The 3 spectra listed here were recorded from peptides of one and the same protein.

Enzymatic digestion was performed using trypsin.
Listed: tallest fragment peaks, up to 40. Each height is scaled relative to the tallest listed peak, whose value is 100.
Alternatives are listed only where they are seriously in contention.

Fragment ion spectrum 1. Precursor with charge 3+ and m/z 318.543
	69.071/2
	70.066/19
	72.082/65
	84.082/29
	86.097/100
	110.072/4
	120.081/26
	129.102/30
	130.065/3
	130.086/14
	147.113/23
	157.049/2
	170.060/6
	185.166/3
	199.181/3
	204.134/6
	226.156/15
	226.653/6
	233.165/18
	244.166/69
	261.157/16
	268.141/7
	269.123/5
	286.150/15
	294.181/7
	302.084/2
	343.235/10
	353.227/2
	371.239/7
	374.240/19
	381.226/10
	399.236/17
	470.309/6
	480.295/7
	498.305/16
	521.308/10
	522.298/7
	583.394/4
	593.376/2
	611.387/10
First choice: ERLVLVPK
Confidence: 99%
Alternatives: none
Peak assignments: {"70.066": "imm(P)", "72.082": "imm(V)", "84.082": "imm(K-NH3)", "86.097": "imm(L/I)", "129.102": "y1-H2O", "130.086": "y1-NH3", "147.113": "y1", "226.156": "y2-H2O", "244.166": "y2", "268.141": "b2-H2O", "269.123": "b2-NH3", "286.150": "b2", "343.235": "y3", "371.239": "a3", "381.226": "b3-H2O", "399.236": "b3", "470.309": "a4", "480.295": "b4-H2O", "498.305": "b4", "583.394": "a5", "593.376": "b5-H2O", "611.387": "b5"}

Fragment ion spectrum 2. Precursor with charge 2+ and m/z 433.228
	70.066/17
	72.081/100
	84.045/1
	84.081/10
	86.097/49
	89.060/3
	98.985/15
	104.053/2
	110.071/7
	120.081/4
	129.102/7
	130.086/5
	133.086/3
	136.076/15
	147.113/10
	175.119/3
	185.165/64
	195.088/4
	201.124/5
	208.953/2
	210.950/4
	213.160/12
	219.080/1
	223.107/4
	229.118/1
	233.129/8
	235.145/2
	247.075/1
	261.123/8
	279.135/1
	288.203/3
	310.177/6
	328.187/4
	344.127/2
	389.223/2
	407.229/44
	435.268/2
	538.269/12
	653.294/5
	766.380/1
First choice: VLDMPYK
Confidence: 99%
Alternatives: none
Peak assignments: {"70.066": "imm(P)", "72.081": "imm(V)", "84.081": "imm(K-NH3)", "86.097": "imm(L/I)", "104.053": "imm(M)", "129.102": "y1-H2O", "130.086": "y1-NH3", "136.076": "imm(Y)", "147.113": "y1", "185.165": "a2", "201.124": "internal LD-CO", "213.160": "b2", "219.080": "internal DM-CO", "229.118": "internal LD", "247.075": "internal DM", "261.123": "y4-NH3^2", "310.177": "y2", "328.187": "b3", "344.127": "internal DMP", "407.229": "y3", "538.269": "y4", "653.294": "y5", "766.380": "y6"}

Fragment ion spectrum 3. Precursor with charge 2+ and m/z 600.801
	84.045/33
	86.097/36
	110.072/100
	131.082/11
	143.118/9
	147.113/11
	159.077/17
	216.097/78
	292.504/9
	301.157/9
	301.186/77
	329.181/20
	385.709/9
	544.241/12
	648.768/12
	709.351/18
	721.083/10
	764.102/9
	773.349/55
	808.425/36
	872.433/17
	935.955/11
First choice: TGGIVTQYSM(+15.99)K
Confidence: 99%
Alternatives: none
Peak assignments: {"84.045": "imm(Q-NH3)", "86.097": "imm(L/I)", "131.082": "a2", "147.113": "y1", "159.077": "b2", "216.097": "b3", "301.186": "a4", "329.181": "b4", "544.241": "y4", "709.351": "y6-CH4SO", "773.349": "y6", "808.425": "y7-CH4SO", "872.433": "y7"}

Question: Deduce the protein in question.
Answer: DNA polymerase III subunit alpha (dnaE, P56157, Helicobacter pylori).

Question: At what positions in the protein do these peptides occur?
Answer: ERLVLVPK (332-339), VLDMPYK (472-478), TGGIVTQYSMK (569-579).

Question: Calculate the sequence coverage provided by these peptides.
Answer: 26 of 1211 residues, which is 2%.